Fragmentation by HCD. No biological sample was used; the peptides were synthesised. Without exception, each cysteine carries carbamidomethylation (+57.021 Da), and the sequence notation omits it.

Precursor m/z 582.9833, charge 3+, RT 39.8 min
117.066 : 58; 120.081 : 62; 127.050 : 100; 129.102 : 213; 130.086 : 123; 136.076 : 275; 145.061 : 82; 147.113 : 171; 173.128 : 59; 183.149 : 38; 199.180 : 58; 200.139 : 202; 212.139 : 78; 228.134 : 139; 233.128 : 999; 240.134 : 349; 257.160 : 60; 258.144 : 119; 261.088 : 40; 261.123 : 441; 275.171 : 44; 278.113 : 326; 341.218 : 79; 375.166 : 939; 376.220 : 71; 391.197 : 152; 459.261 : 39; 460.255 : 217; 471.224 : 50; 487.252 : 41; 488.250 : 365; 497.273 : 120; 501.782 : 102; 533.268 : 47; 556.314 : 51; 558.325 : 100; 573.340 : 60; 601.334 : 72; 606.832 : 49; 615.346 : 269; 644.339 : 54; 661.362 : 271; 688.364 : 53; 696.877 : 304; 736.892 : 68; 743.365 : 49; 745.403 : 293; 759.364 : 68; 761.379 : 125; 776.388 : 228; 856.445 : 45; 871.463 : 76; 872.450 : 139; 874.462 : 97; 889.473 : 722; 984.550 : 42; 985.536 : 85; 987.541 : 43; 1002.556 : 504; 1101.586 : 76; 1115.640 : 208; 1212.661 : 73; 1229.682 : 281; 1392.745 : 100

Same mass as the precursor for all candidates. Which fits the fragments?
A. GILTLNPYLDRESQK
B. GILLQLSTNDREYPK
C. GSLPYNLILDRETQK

Best fit: C
Per candidate, the matched b and y ions number 3 for A, 1 for B and 18 for C.

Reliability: secure, 99%
Explained peaks: 233.128 (internal PY-CO) | 375.166 (internal PYN) | 889.473 (y7) | 1002.556 (y8) | 261.123 (internal PY) | 488.250 (internal LPYN) | 240.134 (b3-H2O) | 278.113 (internal YN) | 696.877 (y11++) | 745.403 (y12++) | 1229.682 (y10) | 136.076 (imm. Y) | 661.362 (y5) | 615.346 (y10++) | 776.388 (y6) | 129.102 (y1-H2O) | 1115.640 (y9) | 200.139 (internal NL-CO) | 147.113 (y1) | 391.197 (internal YNL) | 228.134 (internal NL) | 872.450 (y7-NH3) | 130.086 (y1-NH3) | 497.273 (y12+++) | 258.144 (b3) | 501.782 (y8++) | 127.050 (b2-H2O) | 1392.745 (y11) | 558.325 (y9++) | 985.536 (y8-NH3) | 145.061 (b2) | 341.218 (internal NLI) | 871.463 (y7-H2O) | 1212.661 (y10-NH3) | 601.334 (internal PYNLI) | 376.220 (y3) | 759.364 (y6-NH3) | 736.892 (b13++) | 257.160 (y2-H2O) | 117.066 (a2) | 644.339 (y5-NH3) | 688.364 (y11-NH3++) | 606.832 (y10-NH3++) | 275.171 (y2) | 984.550 (y8-H2O) | 487.252 (y4-H2O)